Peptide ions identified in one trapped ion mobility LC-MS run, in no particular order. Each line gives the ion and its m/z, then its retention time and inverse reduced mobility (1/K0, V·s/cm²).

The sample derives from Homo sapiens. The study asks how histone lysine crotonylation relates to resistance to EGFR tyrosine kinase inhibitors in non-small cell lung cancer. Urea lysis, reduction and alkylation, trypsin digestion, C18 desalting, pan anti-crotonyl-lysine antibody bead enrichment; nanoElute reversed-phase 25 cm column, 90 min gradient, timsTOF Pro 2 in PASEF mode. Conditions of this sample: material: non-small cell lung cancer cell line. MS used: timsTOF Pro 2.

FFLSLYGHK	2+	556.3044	39.5	0.922
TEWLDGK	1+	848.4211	19.9	1.320
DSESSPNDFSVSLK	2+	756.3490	30.4	1.027
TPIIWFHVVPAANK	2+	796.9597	47.6	1.088
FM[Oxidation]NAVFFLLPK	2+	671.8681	57.0	0.978
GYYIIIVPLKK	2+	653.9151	44.6	1.013
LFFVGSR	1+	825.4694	35.0	1.319
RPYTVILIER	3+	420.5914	31.6	0.764